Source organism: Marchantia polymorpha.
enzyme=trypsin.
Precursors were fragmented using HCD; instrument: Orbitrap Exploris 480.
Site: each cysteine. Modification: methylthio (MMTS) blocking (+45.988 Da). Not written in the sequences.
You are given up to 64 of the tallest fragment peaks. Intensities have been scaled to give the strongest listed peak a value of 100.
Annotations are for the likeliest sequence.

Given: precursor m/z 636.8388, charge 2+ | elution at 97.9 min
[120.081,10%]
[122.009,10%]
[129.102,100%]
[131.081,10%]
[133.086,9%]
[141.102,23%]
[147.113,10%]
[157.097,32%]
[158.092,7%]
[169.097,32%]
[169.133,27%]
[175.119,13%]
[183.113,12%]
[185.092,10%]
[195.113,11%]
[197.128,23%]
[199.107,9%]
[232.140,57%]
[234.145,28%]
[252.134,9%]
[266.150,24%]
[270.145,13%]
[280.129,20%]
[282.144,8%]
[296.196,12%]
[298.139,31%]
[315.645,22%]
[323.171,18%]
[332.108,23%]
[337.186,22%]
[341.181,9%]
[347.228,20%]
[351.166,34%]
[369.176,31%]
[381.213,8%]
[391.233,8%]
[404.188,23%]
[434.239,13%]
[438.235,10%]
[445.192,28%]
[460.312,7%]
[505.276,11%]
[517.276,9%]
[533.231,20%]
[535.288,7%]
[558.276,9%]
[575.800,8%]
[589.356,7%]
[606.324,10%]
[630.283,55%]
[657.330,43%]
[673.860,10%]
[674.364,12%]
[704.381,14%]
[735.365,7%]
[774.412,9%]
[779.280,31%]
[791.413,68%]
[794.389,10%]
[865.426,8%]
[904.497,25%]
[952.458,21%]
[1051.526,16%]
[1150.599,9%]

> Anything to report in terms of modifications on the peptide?
Yes. Mods: cyclisation to pyroglutamate on the N-terminus.

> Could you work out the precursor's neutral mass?
Neutral mass: 1271.663 Da; formula: (m/z − 1.00728) × 2.

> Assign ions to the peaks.
147.113 -> y1; 234.145 -> y2; 347.228 -> y3; 460.312 -> y4; 589.356 -> y5; 704.381 -> y6; 791.413 -> y7; 904.497 -> y8; 298.139 -> b3; 369.176 -> b4; 129.102 -> y1-H2O; 280.129 -> b3-H2O; 351.166 -> b4-H2O; 183.113 -> a2; 270.145 -> a3; 341.181 -> a4; 332.108 -> internal SDE; 445.192 -> internal LSDE

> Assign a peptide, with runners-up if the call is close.
[Gln->pyro-Glu]-QVSALSDEIISK
Confidence in the match: near certain, 99%
Next best: none in contention

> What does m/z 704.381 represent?
The signal at m/z 704.381 corresponds to y6, namely the last 6 residues (DEIISK), charge 1+.